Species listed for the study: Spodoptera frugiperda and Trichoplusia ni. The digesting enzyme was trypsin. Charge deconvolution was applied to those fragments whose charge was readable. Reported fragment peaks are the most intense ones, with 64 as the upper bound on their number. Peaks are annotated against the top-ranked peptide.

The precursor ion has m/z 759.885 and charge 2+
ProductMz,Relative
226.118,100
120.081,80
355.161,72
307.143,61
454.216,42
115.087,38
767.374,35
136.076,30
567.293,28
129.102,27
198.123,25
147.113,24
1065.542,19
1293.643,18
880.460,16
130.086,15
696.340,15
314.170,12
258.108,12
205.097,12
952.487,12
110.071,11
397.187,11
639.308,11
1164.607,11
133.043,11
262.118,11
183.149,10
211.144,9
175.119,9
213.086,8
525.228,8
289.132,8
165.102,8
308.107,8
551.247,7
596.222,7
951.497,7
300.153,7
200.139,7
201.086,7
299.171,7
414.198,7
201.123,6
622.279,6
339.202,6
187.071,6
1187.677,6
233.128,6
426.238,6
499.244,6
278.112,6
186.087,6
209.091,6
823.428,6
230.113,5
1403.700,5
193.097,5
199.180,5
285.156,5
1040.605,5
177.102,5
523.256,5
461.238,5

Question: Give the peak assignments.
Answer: y1 at 147.113, y2 at 307.143, y3 at 454.216, y4 at 567.293, y5 at 696.340, y6 at 767.374, y7 at 880.460, y8 at 951.497, y10 at 1164.607, y11 at 1293.643, b2 at 226.118, b3 at 355.161, b6 at 639.308, b8 at 823.428, y1-H2O at 129.102, y1-NH3 at 130.086, y2-H2O at 289.132, y12-H2O at 1403.700, b2-NH3 at 209.091, b5-NH3 at 551.247, b6-NH3 at 622.279, a2 at 198.123, internal NA at 186.087, internal AE at 201.086, internal QE-CO at 230.113, internal QE at 258.108, internal VNA at 285.156, internal NAI at 299.171, internal FC(+57.02) at 308.107, internal IAE at 314.170, internal EVNA at 414.198, internal AELF at 461.238, imm(F) at 120.081, imm(C(cam)) at 133.043

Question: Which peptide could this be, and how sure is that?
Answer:
* PQEVNAIAELFC(+57.02)K: 99%

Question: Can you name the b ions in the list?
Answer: b2, b3, b6 and b8.

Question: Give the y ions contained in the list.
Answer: y1, y2, y3, y4, y5, y6, y7, y8, y10 and y11.